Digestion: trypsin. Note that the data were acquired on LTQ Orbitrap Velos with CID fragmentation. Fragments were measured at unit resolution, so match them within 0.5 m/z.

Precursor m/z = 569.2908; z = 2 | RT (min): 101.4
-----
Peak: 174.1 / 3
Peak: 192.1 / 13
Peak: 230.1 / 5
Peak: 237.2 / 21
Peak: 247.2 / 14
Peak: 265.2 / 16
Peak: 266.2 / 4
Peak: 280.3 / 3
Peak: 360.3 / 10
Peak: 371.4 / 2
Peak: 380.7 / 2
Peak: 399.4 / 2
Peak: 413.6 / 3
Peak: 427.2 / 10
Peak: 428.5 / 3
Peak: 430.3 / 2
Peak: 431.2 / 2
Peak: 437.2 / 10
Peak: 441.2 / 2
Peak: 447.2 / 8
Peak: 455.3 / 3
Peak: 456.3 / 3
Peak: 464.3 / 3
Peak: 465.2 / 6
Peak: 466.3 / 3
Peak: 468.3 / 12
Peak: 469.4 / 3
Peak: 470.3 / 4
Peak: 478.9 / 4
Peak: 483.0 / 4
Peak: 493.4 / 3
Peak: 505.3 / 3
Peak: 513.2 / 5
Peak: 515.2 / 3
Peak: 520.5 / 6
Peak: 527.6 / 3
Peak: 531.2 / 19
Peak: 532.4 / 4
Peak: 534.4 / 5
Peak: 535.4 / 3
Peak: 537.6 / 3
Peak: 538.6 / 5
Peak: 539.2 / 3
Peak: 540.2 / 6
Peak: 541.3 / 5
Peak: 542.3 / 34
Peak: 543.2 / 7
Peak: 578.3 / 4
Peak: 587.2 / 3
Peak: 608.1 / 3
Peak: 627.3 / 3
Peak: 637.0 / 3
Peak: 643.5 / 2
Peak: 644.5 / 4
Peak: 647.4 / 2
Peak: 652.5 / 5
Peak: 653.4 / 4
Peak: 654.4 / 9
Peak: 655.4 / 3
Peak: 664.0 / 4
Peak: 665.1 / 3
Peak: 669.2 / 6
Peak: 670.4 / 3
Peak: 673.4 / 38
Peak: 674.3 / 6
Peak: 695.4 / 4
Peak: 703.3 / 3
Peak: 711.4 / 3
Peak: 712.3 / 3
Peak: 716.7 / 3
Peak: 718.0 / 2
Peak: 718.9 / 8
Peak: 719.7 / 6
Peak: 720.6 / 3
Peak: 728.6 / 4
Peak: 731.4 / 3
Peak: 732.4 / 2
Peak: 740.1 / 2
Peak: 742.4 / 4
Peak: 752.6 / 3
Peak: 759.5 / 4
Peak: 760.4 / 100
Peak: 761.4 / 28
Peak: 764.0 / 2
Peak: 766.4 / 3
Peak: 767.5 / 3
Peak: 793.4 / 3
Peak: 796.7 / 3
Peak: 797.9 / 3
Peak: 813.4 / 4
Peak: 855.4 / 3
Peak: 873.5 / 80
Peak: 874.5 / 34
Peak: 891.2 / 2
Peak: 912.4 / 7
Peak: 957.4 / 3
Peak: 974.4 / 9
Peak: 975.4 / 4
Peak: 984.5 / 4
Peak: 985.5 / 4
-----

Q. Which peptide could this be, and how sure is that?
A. {"YTISMDFVR[+6.0201]": "99%"}

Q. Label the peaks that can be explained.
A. [(237.2, "a2"), (247.2, "b2-H2O"), (265.2, "b2"), (360.3, "b3-H2O"), (427.2, "y3"), (437.2, "y7^2"), (447.2, "b4-H2O"), (465.2, "b4"), (542.3, "y4"), (543.2, "y4 13C"), (578.3, "b5-H2O"), (673.4, "y5"), (674.3, "y5 13C"), (711.4, "b6"), (760.4, "y6"), (761.4, "y6 13C"), (873.5, "y7"), (874.5, "y7 13C"), (974.4, "y8"), (975.4, "y8 13C")]

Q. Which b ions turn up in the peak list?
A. b2, b4 and b6.

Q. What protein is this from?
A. Conserved oligomeric Golgi complex subunit 2 (COG2, Q14746), residues 344 to 352.

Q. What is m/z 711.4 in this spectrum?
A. m/z 711.4 corresponds to b6, i.e. the first 6 residues (YTISMD), charge 1+.